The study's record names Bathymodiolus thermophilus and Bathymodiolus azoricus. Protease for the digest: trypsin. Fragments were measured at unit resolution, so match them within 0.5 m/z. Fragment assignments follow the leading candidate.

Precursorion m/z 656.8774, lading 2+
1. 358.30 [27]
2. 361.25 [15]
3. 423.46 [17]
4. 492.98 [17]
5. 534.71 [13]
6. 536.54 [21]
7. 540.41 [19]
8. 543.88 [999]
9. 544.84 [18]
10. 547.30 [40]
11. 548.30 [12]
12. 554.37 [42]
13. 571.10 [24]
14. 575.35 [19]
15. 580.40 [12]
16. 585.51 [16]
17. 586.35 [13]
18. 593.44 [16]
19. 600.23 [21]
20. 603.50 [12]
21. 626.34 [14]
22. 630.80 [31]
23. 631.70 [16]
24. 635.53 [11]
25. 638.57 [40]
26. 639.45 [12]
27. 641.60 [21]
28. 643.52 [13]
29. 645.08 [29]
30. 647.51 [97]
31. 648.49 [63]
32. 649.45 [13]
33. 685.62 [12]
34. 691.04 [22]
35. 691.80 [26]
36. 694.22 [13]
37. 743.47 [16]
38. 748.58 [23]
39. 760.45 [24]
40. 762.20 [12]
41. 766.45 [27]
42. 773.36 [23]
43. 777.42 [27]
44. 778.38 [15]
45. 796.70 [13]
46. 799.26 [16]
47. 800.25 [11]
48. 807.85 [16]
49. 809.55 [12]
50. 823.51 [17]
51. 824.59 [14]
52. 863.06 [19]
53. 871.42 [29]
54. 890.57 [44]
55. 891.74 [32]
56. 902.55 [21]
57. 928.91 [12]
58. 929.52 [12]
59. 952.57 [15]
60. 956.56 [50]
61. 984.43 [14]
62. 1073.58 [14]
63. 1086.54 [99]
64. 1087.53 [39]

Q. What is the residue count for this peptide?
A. Residues: 12.

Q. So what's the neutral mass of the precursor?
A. It is 1311.740 Da, since (m/z − 1.00728) × 2 gives that value.

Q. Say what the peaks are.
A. y(5) at 547.30; y(7) at 777.42; y(8) at 890.57; y(10) at 1086.54; y(10)^2+ at 543.88; b(5) at 536.54; b(7) at 766.45; y(7)-17 at 760.45; b(6)-18 at 647.51; b(7)-18 at 748.58; y(5) isotope at 548.30; y(7) isotope at 778.38; y(8) isotope at 891.74; y(10) isotope at 1087.53

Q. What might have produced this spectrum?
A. ILPVLETGESVR
Posterior probability: 0.99

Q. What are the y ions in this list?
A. y5, y7, y8 and y10.

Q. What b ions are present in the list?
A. b5 and b7.

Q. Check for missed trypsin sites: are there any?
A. No site was missed.